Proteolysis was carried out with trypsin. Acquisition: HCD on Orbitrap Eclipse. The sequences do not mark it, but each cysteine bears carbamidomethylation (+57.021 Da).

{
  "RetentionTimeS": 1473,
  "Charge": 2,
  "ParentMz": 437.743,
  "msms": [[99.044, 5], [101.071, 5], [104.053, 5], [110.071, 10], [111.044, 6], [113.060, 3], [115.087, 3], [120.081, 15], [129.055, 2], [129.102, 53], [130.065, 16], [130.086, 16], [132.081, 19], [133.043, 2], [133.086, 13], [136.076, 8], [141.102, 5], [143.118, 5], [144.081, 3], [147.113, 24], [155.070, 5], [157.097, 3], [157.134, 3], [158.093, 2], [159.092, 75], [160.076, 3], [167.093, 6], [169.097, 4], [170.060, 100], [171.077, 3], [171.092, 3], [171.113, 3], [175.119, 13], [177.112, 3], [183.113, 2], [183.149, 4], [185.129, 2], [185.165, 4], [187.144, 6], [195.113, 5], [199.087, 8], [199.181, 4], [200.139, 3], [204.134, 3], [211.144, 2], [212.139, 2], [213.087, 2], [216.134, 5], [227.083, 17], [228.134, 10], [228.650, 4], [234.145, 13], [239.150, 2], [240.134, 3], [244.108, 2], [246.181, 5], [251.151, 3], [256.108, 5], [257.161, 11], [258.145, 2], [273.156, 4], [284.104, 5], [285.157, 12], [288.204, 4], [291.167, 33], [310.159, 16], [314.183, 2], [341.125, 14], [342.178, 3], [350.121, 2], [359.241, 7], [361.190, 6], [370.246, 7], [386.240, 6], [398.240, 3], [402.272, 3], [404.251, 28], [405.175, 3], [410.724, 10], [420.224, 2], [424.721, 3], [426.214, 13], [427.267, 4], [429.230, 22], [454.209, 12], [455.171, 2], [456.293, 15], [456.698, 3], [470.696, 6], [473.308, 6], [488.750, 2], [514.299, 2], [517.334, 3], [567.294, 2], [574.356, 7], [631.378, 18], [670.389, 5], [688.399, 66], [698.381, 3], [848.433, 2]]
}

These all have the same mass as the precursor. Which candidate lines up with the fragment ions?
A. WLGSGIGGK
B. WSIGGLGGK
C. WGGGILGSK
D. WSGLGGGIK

The answer is C, WGGGILGSK. Counting the matched b and y ions gives 4 for A, 4 for B, 9 for C and 3 for D.

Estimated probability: 0.99
Interpreted peaks: y1-H2O (129.102) | y1-NH3 (130.086) | y1 (147.113) | imm. W (159.092) | y2-H2O (216.134) | internal GGI (228.134) | y2 (234.145) | internal LGS-H2O (240.134) | b2 (244.108) | internal LGS (258.145) | y3-H2O (273.156) | internal GGGI (285.157) | y3 (291.167) | y4-H2O (386.240) | y4 (404.251) | precursor-NH3^2 (429.230) | y5 (517.334) | y6 (574.356) | y7 (631.378) | y8-H2O (670.389) | y8 (688.399)